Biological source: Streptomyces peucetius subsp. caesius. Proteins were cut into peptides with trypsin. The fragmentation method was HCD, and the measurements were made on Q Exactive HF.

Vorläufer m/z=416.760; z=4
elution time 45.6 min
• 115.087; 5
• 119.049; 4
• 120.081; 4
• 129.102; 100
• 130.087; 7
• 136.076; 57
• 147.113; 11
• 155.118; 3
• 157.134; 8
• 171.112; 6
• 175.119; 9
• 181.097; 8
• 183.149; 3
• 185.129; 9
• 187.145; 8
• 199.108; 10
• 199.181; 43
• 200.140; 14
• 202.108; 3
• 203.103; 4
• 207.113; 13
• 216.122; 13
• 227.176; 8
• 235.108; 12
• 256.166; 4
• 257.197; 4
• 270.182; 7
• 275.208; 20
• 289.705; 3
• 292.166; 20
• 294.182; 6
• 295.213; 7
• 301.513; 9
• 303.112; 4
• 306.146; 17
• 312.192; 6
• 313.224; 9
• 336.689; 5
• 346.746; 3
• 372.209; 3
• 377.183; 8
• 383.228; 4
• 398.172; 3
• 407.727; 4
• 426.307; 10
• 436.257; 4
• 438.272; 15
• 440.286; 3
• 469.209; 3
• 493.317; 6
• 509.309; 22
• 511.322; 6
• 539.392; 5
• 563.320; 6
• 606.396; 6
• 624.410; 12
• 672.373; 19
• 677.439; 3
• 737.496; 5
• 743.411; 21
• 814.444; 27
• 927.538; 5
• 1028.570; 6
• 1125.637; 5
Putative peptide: LLAKLPTIAAYAYKK - almost certain, 99%
Mods: none
Calculated monoisotopic mass: 1663.0073 Da
Bond coverage: 12 of 14
Protein: Citrate synthase (OGH68_12335, A0ABY6I8L1)
Protein positions: 165-179
Protein's organism: Streptomyces peucetius
Measured neutral mass: 1663.011 Da
Order not fixed by the main ion series: A3-K4
Peak annotations: 129.102 y1-H2O | 130.087 y1-NH3 | 136.076 imm(Y) | 147.113 y1 | 157.134 int. LA-CO | 171.112 int. PT-CO | 181.097 int. PT-H2O | 185.129 int. LA | 199.108 int. PT | 199.181 a2 | 200.140 int. AK | 207.113 int. AY-CO | 227.176 b2 | 235.108 int. AY | 256.166 int. IAA | 257.197 y2-H2O | 275.208 y2 | 292.166 int. YK | 294.182 int. LPT-H2O | 306.146 int. AAY | 312.192 int. LPT | 313.224 int. LAK | 336.689 y5(2+) | 372.209 y6(2+) | 377.183 int. AAYA | 383.228 int. PTIA | 398.172 int. YAY | 407.727 y7(2+) | 426.307 b4 | 438.272 y3 | 440.286 int. KLPT | 469.209 int. AYAY | 509.309 y4 | 539.392 b5 | 563.320 y10(2+) | 672.373 y5 | 737.496 b7 | 743.411 y6 | 814.444 y7 | 927.538 y8 | 1028.570 y9 | 1125.637 y10